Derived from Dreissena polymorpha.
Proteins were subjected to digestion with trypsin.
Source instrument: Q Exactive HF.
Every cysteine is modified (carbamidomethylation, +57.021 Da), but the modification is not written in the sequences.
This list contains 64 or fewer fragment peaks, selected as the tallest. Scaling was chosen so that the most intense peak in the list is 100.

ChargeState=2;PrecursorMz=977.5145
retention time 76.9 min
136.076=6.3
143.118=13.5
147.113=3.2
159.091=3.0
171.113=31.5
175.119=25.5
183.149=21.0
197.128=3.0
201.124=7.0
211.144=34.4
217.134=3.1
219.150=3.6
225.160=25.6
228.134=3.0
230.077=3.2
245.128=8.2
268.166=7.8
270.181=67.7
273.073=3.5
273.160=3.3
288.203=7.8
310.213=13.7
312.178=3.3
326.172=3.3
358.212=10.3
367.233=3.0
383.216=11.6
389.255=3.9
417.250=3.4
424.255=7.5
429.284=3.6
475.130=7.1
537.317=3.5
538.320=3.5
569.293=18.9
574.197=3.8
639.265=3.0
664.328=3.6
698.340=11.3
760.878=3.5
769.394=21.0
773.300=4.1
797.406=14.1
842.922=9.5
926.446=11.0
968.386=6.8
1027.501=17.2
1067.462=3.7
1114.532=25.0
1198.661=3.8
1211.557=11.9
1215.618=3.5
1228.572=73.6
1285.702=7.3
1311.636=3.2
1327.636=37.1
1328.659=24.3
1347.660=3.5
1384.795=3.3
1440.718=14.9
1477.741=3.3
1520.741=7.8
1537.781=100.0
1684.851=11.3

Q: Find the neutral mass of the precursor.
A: It comes to 1953.014 Da, via (m/z − 1.00728) × 2.

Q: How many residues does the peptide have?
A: Its length is 17 residues.

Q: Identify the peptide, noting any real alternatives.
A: {"GLVFPLVNSTEVEWAHR": "very high, 99%"}

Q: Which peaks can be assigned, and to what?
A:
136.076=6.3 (n/a)
143.118=13.5 (a2)
147.113=3.2 (n/a)
159.091=3.0 (imm. W)
171.113=31.5 (b2)
175.119=25.5 (y1)
183.149=21.0 (int PL-CO)
197.128=3.0 (n/a)
201.124=7.0 (n/a)
211.144=34.4 (int PL)
217.134=3.1 (int FP-CO)
219.150=3.6 (n/a)
225.160=25.6 (n/a)
228.134=3.0 (n/a)
230.077=3.2 (n/a)
245.128=8.2 (int FP)
268.166=7.8 (n/a)
270.181=67.7 (b3)
273.073=3.5 (n/a)
273.160=3.3 (n/a)
288.203=7.8 (n/a)
310.213=13.7 (int PLV)
312.178=3.3 (y2)
326.172=3.3 (n/a)
358.212=10.3 (int FPL)
367.233=3.0 (n/a)
383.216=11.6 (y3)
389.255=3.9 (a4)
417.250=3.4 (b4)
424.255=7.5 (int PLVN)
429.284=3.6 (n/a)
475.130=7.1 (n/a)
537.317=3.5 (n/a)
538.320=3.5 (n/a)
569.293=18.9 (y4)
574.197=3.8 (n/a)
639.265=3.0 (n/a)
664.328=3.6 (y11 2+)
698.340=11.3 (y5)
760.878=3.5 (y13-NH3 2+)
769.394=21.0 (y13 2+)
773.300=4.1 (n/a)
797.406=14.1 (y6)
842.922=9.5 (y14 2+)
926.446=11.0 (y7)
968.386=6.8 (n/a)
1027.501=17.2 (y8)
1067.462=3.7 (n/a)
1114.532=25.0 (y9)
1198.661=3.8 (n/a)
1211.557=11.9 (y10-NH3)
1215.618=3.5 (n/a)
1228.572=73.6 (y10)
1285.702=7.3 (n/a)
1311.636=3.2 (n/a)
1327.636=37.1 (y11)
1328.659=24.3 (n/a)
1347.660=3.5 (n/a)
1384.795=3.3 (n/a)
1440.718=14.9 (y12)
1477.741=3.3 (n/a)
1520.741=7.8 (y13-NH3)
1537.781=100.0 (y13)
1684.851=11.3 (y14)